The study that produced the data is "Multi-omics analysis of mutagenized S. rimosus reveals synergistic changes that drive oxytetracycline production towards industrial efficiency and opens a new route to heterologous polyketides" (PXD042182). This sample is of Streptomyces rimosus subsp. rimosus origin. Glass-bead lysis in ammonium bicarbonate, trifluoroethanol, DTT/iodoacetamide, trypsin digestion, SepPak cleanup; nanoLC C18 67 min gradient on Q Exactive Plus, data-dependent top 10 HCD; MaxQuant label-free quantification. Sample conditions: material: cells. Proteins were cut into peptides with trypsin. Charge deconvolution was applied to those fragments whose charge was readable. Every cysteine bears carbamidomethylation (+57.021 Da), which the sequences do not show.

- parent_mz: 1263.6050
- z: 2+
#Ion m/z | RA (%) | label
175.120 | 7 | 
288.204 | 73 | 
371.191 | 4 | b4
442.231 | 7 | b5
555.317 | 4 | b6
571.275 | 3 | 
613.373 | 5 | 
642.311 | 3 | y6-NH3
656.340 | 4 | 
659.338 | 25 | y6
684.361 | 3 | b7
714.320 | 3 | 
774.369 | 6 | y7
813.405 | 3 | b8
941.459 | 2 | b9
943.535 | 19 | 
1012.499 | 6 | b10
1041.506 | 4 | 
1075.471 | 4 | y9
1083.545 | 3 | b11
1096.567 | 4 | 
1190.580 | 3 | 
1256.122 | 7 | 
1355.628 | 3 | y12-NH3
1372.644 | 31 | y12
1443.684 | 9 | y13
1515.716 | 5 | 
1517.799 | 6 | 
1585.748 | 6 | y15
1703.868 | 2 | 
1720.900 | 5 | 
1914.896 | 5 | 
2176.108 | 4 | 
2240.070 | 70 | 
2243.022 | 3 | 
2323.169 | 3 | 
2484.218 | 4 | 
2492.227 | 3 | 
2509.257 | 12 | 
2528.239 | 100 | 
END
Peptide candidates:
  ADIAALEEQAAAPSLWDDPESAQK (confidence 99%)
Intensity explained: 25%
Backbone bonds with an ion: 12 of 23
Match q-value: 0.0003
Protein's organism: Streptomyces rimosus
Precursor neutral mass: 2525.195 Da